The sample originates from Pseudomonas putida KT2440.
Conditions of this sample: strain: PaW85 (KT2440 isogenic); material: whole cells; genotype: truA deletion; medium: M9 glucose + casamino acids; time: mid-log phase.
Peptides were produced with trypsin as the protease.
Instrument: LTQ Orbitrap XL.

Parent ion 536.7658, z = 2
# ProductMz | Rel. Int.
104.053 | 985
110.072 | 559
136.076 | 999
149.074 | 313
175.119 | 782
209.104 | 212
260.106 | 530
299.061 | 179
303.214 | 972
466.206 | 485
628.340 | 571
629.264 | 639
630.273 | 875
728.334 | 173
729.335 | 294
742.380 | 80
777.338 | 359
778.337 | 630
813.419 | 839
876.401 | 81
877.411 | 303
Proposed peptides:
  MQANPEQVR 0.99
Modifications: none
Formula: C43H73N15O15S
Precursor error: +3.7 ppm
Intensity explained: 35%
Bonds covered: 4 of 8
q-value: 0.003
Species: Pseudomonas putida
Precursor neutral mass: 1071.517 Da
Order not fixed by the main ion series: M1-Q2, P5-V8
Explained peaks: 104.05: imm(M) | 175.12: y1 | 260.11: b2 | 628.34: y5 | 742.38: y6 | 813.42: y7
Probably mixed in: HAEGAYVVDEDDKR, charge 3, m/z 535.25; its peaks: 209.10: b2 | 303.21: y2 | 466.21: b5 | 629.26: b6 | 728.33: b7 | 777.34: y6 | 876.40: y7